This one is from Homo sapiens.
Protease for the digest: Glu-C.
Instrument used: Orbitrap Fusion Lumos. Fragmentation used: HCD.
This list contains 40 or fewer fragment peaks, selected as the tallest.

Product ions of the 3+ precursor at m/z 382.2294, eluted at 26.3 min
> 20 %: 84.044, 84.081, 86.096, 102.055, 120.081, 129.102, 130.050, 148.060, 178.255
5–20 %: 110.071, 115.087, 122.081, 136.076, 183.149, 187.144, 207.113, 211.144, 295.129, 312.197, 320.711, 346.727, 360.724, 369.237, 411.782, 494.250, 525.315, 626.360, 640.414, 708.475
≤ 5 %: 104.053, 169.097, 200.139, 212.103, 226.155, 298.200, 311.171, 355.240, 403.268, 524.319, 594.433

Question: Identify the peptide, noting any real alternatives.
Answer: AKKVVNPLFE (99%)

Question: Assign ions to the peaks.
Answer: Imm-E-H2O (84.044); Imm-K-NH3 (84.081); Imm-L/I (86.096); Imm-E (102.055); Imm-F (120.081); y1-H2O (130.050); y1 (148.060); internal PL-CO (183.149); b2 (200.139); internal PL (211.144); internal NP (212.103); y2 (295.129); internal VNP (311.171); b6-NH3++ (312.197); b6++ (320.711); b7-NH3++ (360.724); b7++ (369.237); b6 (640.414)